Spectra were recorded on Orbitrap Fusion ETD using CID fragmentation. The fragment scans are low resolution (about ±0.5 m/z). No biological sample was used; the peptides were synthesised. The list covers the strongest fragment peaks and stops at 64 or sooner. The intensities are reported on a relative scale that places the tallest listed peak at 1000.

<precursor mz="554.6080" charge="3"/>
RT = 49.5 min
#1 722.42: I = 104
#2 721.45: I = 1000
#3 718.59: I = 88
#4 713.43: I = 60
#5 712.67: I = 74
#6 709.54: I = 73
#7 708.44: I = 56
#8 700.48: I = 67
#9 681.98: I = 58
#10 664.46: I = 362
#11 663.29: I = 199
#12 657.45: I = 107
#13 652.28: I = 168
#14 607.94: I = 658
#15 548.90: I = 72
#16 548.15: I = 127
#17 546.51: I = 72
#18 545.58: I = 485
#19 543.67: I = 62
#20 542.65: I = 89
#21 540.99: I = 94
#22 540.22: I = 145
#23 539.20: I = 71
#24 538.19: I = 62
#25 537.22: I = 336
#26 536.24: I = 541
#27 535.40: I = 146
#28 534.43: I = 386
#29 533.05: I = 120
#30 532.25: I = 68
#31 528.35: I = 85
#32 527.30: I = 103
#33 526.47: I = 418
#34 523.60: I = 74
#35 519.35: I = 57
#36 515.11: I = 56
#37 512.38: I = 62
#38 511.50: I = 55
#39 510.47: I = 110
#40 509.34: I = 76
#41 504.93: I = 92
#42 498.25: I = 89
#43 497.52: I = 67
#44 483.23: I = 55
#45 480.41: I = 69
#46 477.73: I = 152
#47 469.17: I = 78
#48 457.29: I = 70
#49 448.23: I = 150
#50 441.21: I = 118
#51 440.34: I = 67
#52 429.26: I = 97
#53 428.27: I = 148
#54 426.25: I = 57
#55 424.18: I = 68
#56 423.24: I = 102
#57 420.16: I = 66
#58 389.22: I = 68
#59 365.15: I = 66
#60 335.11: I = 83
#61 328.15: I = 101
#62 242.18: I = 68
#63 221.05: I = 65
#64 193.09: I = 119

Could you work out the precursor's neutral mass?
Computed: 1660.802 Da. Method: (m/z − 1.00728) × 3.

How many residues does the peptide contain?
15 residues long.

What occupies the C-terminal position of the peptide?
That is serine (S).

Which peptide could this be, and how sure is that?
GYNLFLVAAHEFGHS
Estimated confidence: 0.99

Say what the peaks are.
193.09	a2
221.05	b2
335.11	b3
428.27	y8++
448.23	b4
477.73	y9++
534.43	y10++
607.94	y11++
664.46	y12++
681.98	b12++
708.44	b6
721.45	y13++

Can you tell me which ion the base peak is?
Ion: y13++. m/z: 721.45. Corresponds to the last 13 residues (NLFLVAAHEFGHS), charge 2+.

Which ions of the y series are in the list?
y8, y9, y10, y11, y12 and y13.

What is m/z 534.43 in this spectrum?
At m/z 534.43 the ion is y10++, which denotes the last 10 residues (LVAAHEFGHS), charge 2+.